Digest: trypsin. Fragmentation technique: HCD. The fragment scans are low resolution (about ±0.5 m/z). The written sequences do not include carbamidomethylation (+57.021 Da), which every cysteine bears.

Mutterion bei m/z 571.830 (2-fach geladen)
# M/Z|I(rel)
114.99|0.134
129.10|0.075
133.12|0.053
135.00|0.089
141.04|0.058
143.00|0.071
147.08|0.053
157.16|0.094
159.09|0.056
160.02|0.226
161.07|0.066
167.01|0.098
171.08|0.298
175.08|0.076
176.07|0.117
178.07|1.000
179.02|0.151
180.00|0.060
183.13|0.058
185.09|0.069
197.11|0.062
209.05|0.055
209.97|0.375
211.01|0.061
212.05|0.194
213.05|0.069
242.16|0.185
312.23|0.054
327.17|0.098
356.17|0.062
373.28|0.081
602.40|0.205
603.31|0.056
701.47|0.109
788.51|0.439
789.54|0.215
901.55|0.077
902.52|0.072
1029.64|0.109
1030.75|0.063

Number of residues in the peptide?
Length: 11 residues.

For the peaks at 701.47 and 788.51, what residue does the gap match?
For a gap of 87.04, the match is serine (S), with residue mass 87.03.

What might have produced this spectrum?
{"LGAISVTQPTR": "99%"}

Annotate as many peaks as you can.
175.08 (y1); 373.28 (y3); 602.40 (y5); 701.47 (y6); 788.51 (y7); 901.55 (y8); 1029.64 (y10); 171.08 (b2); 242.16 (b3); 157.16 (y1-H2O); 356.17 (y3-NH3); 327.17 (a4); 603.31 (y5 isotope); 789.54 (y7 isotope); 1030.75 (y10 isotope)

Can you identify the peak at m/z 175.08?
The m/z 175.08 peak is y1, meaning the last residue (R), charge 1+.